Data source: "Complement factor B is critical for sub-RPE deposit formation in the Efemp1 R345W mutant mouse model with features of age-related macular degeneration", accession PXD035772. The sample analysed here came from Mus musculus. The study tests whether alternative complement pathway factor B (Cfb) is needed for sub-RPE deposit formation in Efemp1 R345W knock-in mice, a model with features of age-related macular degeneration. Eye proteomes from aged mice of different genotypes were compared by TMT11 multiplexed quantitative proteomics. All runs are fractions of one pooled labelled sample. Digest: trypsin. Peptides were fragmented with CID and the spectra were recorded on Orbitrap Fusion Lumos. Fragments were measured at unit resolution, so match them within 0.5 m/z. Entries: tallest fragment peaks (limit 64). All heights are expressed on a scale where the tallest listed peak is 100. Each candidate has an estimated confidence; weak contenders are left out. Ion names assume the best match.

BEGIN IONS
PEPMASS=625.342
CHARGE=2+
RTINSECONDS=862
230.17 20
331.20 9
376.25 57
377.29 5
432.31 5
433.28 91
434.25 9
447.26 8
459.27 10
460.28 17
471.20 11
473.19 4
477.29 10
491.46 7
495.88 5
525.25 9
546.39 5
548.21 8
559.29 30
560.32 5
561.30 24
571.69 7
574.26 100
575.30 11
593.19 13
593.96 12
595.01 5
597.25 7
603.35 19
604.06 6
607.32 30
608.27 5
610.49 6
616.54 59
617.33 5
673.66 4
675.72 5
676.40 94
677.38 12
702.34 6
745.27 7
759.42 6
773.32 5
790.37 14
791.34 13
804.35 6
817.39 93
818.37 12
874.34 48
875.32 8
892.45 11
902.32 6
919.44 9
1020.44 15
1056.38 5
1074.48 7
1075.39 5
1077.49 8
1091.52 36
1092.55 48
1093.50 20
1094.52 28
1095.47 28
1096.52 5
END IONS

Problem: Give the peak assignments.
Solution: 376.25 (y1+ +K[TMT6plex]) | 433.28 (y2+ +G) | 548.21 (y3+ +D) | 676.40 (y4+ +Q) | 790.37 (y5+ +N) | 919.44 (y6+ +E) | 331.20 (b1+ +[TMT6plex]-T) | 460.28 (b2+ +E) | 574.26 (b3+ +N) | 702.34 (b4+ +Q) | 817.39 (b5+ +D) | 874.34 (b6+ +G) | 773.32 (y5-NH3+) | 432.31 (a2+) | 546.39 (a3+) | 616.54 (precursor-H2O++) | 377.29 (y1+ iso1) | 434.25 (y2+ iso1) | 575.30 (b3+ iso1) | 677.38 (y4+ iso1) | 818.37 (b5+ iso1) | 875.32 (b6+ iso1)

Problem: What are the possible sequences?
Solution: [TMT6plex]-TENQDGK[TMT6plex]
Match confidence: very high
Other possibilities: n/a